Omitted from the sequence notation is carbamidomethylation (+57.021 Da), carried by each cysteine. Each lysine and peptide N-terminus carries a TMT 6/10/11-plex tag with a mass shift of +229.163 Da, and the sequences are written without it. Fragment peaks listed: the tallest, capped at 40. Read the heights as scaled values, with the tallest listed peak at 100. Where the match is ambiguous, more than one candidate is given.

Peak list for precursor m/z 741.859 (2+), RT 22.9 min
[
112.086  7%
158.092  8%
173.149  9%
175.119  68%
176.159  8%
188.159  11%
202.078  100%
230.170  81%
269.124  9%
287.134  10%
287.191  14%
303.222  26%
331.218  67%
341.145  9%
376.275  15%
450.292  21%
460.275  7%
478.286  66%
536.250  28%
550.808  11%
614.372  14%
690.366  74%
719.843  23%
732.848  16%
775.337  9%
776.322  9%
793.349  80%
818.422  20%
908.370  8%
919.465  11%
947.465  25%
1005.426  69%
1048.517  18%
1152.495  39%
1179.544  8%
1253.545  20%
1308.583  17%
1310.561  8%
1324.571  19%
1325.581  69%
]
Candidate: TFPDQETMER
Estimated confidence: near certain
Alternative assignments: none
Molecular formula: C60[13C]4H100N15[15N]O22S
Monoisotopic mass: 1481.7023 Da
Explained intensity: 71%
Bond coverage: 9 of 9
From protein: Protein BatD (EU348_03860, A0A411DIZ1)
Protein positions: 264-273
Observed mass: 1481.703 Da
Peak labels:
m/z 175.12: y1
m/z 536.25: y4
m/z 793.35: y6
m/z 908.37: y7
m/z 1005.43: y8
m/z 1152.50: y9
m/z 331.22: b1
m/z 478.29: b2
m/z 690.37: b4
m/z 818.42: b5
m/z 947.47: b6
m/z 1048.52: b7
m/z 1179.54: b8
m/z 1308.58: b9
m/z 158.09: y1-NH3
m/z 287.13: y2-NH3
m/z 775.34: y6-H2O
m/z 776.32: y6-NH3
m/z 460.28: b2-H2O
m/z 303.22: a1
m/z 450.29: a2
m/z 919.47: a6
m/z 732.85: p-H2O++
m/z 341.15: int(PDQ)
m/z 112.09: immonium R-NH3
m/z 230.17: tag ion

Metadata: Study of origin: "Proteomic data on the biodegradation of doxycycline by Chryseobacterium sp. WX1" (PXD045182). Source species: Chryseobacterium sp. P567. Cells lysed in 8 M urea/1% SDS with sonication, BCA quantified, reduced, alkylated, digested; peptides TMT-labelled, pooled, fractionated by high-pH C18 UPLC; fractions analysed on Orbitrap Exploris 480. The sample: strain: WX1; material: cells; time: 24 h; medium: doxycycline degradation medium. Digestion of the proteins employed trypsin. Fragmentation by HCD; spectra measured on Orbitrap Exploris 480.